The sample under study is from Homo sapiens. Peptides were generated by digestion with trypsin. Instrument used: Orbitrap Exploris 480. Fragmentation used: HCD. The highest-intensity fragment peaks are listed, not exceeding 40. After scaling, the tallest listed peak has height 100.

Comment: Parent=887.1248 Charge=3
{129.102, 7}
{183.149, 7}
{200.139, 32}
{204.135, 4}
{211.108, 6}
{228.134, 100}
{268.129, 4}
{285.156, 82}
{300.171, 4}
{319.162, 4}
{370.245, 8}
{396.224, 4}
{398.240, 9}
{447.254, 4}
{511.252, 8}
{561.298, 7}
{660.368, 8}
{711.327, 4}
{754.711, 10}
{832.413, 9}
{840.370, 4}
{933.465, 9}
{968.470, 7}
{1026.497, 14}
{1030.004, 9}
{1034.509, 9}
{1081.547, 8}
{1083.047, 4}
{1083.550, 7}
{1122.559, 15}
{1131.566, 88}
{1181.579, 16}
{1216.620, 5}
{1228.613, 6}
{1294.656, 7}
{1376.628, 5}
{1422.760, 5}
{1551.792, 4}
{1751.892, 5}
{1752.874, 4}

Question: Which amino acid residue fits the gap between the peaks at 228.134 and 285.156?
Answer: The gap comes to 57.022. The residue that fits is glycine (G), residue mass 57.021.

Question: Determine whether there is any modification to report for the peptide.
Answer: No modification to report.

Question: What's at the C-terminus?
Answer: The residue is lysine (K).

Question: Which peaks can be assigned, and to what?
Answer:
204.135,y2 +GK
319.162,y3 +D
447.254,y4 +K
561.298,y5 +N
660.368,y6 +V
832.413,y8 +GD
933.465,y9 +T
1034.509,y10 +T
1181.579,y11 +F
1294.656,y12 +I
1422.760,y13 +K
1551.792,y14 +E
1751.892,y16 +AE
1026.497,y19 2+ +GQD
1083.047,y20 2+ +L
1131.566,y21 2+ +P
1216.620,y23 2+ +GI
228.134,b2 +NL
285.156,b3 +G
398.240,b4 +I
1228.613,b23 2+
129.102,y1-H2O
1122.559,y21-H2O 2+
211.108,b2-NH3
268.129,b3-NH3
200.139,a2
370.245,a4
396.224,int. PLGQ
511.252,int. PLGQD
1083.550,y20 2+ 13C

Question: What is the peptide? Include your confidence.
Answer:
* NLGIPLGQDAEEKIFTTGDVNKDGK, 99%

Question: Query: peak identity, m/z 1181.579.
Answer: What appears at m/z 1181.579 is y11, namely the last 11 residues (FTTGDVNKDGK), charge 1+.